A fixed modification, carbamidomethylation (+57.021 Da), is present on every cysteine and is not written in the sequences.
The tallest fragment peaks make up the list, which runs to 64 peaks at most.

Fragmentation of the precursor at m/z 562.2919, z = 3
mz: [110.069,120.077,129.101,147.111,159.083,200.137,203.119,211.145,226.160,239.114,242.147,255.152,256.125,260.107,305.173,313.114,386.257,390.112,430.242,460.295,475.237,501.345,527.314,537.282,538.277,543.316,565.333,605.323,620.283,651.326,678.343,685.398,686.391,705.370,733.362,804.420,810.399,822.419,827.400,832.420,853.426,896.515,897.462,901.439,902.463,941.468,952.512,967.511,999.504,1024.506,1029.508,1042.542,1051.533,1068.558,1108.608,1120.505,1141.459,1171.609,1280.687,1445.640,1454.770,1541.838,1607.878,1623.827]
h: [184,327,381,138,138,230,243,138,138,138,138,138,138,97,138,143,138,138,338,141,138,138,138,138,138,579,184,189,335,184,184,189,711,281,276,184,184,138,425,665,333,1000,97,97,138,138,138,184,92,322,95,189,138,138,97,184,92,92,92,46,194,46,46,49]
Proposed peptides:
1. FSNRDIVCQIAYAK - 90%
PTMs: only the fixed ones
Mass error: +8.1 ppm
Bonds covered: 5 of 13
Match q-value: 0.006
Precursor neutral mass: 1683.854 Da
What each peak is: y1-H2O+ 129.101, y1+ 147.111, y5+ 565.333, b5+ 620.283, a6+ 705.370, b6+ 733.362, b7+ 832.420, y7+ 853.426, b9+ 1120.505

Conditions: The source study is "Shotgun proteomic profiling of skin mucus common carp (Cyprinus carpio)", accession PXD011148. Species of origin: Cyprinus carpio. Sample details: material: skin mucus; treatment: Ichthyophthirius multifiliis exposure by cohabitation; time: 1 day post-exposure; group: exposed 1 day. The proteins underwent trypsin digestion. The measurements were made on TripleTOF 5600.